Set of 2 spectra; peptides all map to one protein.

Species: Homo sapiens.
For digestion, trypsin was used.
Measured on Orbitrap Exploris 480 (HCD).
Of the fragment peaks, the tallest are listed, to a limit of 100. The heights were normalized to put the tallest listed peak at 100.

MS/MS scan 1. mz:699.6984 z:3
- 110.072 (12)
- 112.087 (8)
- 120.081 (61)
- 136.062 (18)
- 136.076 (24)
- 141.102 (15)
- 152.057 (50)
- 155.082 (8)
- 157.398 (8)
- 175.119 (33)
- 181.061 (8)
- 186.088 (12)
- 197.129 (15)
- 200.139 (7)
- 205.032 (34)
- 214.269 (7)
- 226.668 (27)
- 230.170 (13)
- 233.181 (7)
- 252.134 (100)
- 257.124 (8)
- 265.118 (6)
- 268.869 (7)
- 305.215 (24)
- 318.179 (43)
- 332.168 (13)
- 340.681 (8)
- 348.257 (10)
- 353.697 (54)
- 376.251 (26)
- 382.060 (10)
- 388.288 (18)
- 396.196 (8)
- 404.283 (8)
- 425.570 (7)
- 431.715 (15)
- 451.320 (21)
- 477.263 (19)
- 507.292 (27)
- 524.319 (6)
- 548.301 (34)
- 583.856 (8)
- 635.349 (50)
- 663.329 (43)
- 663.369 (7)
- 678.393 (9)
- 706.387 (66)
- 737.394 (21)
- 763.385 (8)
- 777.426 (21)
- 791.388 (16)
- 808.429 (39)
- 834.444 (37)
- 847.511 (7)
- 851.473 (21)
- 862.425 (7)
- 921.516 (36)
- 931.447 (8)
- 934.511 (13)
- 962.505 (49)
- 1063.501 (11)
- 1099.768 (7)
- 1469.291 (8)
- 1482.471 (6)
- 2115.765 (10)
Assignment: (tmtpro)-GDADQASNILASFGLSAR (prob. 99%)
What each peak is:
175.119: y1
737.394: y7
808.429: y8
921.516: y9
477.263: b2
548.301: b3
663.329: b4
791.388: b5
862.425: b6
1063.501: b8
931.447: b7-H2O
318.179: int FGL
112.087: immonium R-NH3
120.081: immonium F
305.215: cleaved tag

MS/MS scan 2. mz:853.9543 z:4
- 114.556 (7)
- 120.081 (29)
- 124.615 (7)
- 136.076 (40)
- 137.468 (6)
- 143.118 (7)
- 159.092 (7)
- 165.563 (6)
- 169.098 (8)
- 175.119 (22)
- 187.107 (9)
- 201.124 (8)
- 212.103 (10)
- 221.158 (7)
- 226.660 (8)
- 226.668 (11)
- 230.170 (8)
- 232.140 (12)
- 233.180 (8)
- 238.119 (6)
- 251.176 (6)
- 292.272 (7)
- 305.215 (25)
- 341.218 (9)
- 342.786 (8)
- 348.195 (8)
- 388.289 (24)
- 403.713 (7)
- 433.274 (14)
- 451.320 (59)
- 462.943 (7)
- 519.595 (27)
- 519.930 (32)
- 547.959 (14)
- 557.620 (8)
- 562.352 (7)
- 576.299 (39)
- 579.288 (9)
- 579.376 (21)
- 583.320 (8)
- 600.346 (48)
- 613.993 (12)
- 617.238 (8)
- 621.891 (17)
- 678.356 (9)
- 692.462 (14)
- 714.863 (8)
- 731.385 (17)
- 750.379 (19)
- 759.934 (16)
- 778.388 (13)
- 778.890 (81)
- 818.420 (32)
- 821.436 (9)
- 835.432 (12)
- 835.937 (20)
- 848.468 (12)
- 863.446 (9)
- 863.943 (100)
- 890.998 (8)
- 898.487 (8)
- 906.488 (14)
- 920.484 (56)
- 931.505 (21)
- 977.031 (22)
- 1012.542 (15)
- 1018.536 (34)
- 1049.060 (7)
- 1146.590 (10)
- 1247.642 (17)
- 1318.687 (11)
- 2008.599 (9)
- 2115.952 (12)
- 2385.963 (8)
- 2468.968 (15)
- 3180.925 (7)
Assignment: (tmtpro)-DSQGHGRDLSAAGIGLLAAATQSLSMPASLGR (prob. 99%)
What each peak is:
175.119: y1
232.140: y2
600.346: y6
731.385: y7
818.420: y8
931.505: y9
1018.536: y10
1146.590: y11
1247.642: y12
1318.687: y13
579.288: b8++
714.863: b11++
750.379: b12++
778.890: b13++
519.595: b13+++
835.432: b14++
863.943: b15++
576.299: b15+++
920.484: b16++
613.993: b16+++
977.031: b17++
1012.542: b18++
583.320: y6-NH3
169.098: int PA
201.124: int LS
341.218: int GIGL
305.215: cleaved tag
519.930: b13+++ 13C
835.937: b14++ 13C

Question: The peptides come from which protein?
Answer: Matrin-3 (MATR3, P43243).

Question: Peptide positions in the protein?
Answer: DSQGHGRDLSAAGIGLLAAATQSLSMPASLGR (13-44), GDADQASNILASFGLSAR (103-120).

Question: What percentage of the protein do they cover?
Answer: They account for 50 of the protein's 847 residues (6%).